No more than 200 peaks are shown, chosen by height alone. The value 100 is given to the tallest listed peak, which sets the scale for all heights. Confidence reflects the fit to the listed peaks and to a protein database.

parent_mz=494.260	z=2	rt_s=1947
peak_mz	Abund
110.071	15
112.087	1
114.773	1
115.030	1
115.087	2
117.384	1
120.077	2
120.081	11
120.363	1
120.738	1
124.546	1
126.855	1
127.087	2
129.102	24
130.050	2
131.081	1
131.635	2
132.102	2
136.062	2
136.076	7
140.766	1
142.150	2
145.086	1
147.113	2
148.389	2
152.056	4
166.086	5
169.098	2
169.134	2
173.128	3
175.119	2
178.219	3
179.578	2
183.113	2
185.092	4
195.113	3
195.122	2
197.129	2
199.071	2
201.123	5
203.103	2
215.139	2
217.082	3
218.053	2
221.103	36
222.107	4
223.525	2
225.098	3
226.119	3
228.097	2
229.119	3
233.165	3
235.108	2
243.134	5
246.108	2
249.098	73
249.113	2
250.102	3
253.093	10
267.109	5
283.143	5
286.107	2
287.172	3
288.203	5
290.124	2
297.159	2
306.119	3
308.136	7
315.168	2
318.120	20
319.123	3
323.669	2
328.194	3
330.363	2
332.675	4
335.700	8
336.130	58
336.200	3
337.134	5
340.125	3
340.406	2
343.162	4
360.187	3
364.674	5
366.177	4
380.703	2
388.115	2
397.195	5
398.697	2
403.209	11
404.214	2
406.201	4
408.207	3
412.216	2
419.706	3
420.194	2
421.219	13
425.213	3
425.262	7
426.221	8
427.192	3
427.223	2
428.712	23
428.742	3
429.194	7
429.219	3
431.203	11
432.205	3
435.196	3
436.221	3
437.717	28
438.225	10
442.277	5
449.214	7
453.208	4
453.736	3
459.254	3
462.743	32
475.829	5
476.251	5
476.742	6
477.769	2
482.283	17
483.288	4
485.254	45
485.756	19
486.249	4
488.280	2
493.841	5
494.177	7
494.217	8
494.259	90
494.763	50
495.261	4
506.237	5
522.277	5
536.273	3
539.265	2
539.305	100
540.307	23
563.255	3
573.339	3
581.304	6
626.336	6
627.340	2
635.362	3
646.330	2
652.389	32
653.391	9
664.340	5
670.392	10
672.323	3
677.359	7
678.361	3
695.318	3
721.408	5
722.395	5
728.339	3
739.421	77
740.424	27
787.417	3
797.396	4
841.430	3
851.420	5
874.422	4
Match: [Gln->pyro-Glu]-QHSLGGHRL (confidence 0.99)
Modified residues: cyclisation to pyroglutamate on the N-terminus; Chemical formula: C42H66N16O12; Calculated monoisotopic mass: 986.5046 Da; Explained intensity: 63%; Backbone bonds with an ion: 7 of 8; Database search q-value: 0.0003; Source protein: Speckle targeted PIP5K1A-regulated poly(A) polymerase (TUT1, Q9H6E5); Position in protein: 113-121; Species: Homo sapiens; Neutral mass: 986.505 Da; Order not shown by the fragments: Q1-H2
Annotation: 539.305 [y5], 494.259 [precursor^2], 739.421 [y7], 249.098 [b2], 336.130 [b3], 494.763 [precursor^2 isotope], 485.254 [precursor-H2O^2], 221.103 [a2], 652.389 [y6], 740.424 [y7 isotope], 428.712 [b8^2], 540.307 [y5 isotope], 318.120 [b3-H2O], 485.756 [precursor-H2O^2 isotope], 482.283 [y4], 110.071 [immonium H], 421.219 [a4], 431.203 [b4-H2O], 653.391 [y6 isotope], 449.214 [b4], 425.262 [y3], 308.136 [a3], 722.395 [y7-NH3], 201.123 [internal SL], 288.203 [y2], 522.277 [y5-NH3], 721.408 [y7-H2O], 337.134 [b3 isotope], 506.237 [b5], 483.288 [y4 isotope], 222.107 [a2 isotope], 495.261 [precursor^2 2nd isotope], 408.207 [internal GGHR], 419.706 [b8-H2O^2], 173.128 [internal SL-CO], 563.255 [b6], 250.102 [b2 isotope], 635.362 [y6-NH3], 432.205 [b4-H2O isotope], 225.098 [internal HS], 319.123 [b3-H2O isotope], 420.194 [b8-NH3^2], 132.102 [y1], 183.113 [internal SL-H2O], 315.168 [internal SLGG], 112.087 [immonium R-NH3]

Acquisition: Derived from Homo sapiens. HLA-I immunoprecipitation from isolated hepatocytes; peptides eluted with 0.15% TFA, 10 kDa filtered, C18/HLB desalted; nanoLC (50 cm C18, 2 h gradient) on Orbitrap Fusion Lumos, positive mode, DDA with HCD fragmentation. Sample details: extract: HLA-I bound peptides (immunoprecipitation). Keep in mind that nobody digested this sample with a protease before measuring it. Spectra were recorded on Orbitrap Fusion Lumos using HCD fragmentation.